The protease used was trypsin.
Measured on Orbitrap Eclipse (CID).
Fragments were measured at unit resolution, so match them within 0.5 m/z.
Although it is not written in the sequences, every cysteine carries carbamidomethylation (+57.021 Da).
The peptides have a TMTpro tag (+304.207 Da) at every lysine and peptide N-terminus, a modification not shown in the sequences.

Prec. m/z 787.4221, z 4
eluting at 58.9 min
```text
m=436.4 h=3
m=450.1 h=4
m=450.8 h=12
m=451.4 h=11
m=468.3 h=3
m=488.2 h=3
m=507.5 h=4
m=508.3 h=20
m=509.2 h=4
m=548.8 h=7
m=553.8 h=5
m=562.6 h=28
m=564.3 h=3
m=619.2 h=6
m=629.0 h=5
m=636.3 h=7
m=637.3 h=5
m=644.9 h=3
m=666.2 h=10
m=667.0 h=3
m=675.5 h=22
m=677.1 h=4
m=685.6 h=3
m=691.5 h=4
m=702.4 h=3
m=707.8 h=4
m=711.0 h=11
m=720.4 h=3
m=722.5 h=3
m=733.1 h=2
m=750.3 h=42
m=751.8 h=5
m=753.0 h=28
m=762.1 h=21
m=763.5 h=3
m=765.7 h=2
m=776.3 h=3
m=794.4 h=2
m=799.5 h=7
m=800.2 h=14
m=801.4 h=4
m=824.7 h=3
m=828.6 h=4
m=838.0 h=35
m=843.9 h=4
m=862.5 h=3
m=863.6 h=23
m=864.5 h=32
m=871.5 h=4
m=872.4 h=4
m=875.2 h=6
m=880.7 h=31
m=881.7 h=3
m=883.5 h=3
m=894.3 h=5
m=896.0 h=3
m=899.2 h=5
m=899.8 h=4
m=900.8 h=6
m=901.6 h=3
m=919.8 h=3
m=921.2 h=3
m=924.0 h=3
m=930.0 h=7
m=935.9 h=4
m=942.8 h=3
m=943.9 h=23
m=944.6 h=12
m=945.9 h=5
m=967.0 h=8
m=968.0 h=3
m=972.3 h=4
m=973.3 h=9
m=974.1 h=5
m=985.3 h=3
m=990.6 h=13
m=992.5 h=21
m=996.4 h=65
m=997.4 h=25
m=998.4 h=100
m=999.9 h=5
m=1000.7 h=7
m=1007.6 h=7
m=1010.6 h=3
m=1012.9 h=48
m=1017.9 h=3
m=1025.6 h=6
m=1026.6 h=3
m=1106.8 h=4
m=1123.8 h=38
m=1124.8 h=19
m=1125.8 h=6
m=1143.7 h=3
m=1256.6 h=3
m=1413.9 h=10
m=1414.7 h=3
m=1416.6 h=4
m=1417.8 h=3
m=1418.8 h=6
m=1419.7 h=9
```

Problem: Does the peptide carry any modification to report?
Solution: None to report.

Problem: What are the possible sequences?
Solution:
* YKPVCNQVECHPYLNQGK (high, 99%)

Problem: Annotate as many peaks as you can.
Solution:
451.4	y1
508.3	y2
636.3	y3
863.6	y5
1123.8	y7
562.6	y7^2+
711.0	y9^2+
468.3	b1
450.8	b2^2+
943.9	b10^2+
1012.9	b11^2+
675.5	b11^3+
762.1	b13^3+
838.0	b15^3+
880.7	b16^3+
750.3	y4 or b7^2+
509.2	y2 isotope
1124.8	y7 isotope

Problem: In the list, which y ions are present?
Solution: y1, y2, y3, y5, y7 and y9.